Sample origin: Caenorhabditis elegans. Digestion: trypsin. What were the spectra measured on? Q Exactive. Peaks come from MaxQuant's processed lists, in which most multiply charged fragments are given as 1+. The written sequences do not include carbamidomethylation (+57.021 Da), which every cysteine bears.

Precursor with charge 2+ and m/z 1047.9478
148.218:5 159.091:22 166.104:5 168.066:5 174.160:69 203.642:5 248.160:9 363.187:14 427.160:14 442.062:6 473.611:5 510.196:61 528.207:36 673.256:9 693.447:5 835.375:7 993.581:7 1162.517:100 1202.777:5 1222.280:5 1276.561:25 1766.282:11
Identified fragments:
y2 +TK 248.160
y3 +D 363.187
y7 835.375
y10 +PTE 1162.517
y11 +N 1276.561
b3 +(-17.03)-QEW 427.160
b4 +T 528.207
b4-H2O 510.196
b5-H2O 673.256
imm W 159.091
Best candidate: (-17.03)-QEWTYQNPTENQTEDTK
Chance of being right: 90%
Other contenders: none
Formula: C89H127N23O36
Theoretical neutral mass: 2093.8814 Da
Precursor error: -0.2 ppm
Explained intensity: 69%
From protein: Exportin-7 (xpo-7, Q18476)
Residues: 114-130
Organism: Caenorhabditis elegans
Residues whose order the peaks leave open: Q1-W3, Y5-Q6, P8-E10, N11-E14, T16-K17